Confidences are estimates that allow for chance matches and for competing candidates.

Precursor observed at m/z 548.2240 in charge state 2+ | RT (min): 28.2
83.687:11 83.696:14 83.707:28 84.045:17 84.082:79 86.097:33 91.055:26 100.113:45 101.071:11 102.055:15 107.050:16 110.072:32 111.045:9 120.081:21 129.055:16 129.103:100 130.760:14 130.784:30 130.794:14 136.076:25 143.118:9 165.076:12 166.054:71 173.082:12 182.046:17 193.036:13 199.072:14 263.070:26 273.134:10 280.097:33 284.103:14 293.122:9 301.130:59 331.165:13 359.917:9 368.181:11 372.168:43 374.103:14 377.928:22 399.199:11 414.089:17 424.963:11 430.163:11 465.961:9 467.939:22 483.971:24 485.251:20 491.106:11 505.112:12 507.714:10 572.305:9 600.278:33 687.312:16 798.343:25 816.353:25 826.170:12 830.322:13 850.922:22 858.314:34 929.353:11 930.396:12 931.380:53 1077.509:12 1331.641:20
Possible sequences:
* YHALDSENM[+15.9949] (confident)
Mods: oxidation on M9
Error: -0.4 ppm
Explained intensity: 35%
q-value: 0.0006
Protein match: Endothelial PAS domain-containing protein 1 (EPAS1, Q99814)
Residues: 281-289
Neutral mass: 1094.433 Da
Stretches of unproven order: Y1-H2
Marked peaks: 84.045: imm. E-H2O, 86.097: imm. L/I, 102.055: imm. E, 110.072: imm. H, 136.076: imm. Y, 166.054: y1, 263.070: y2-NH3, 273.134: a2, 280.097: y2, 301.130: b2, 372.168: b3, 485.251: b4, 600.278: b5, 687.312: b6, 798.343: b7-H2O, 816.353: b7, 930.396: b8

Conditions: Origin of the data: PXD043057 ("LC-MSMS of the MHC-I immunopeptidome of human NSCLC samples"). Material from Homo sapiens was analysed. Protease treatment was omitted before the peptides were measured. Recorded on orbitrap.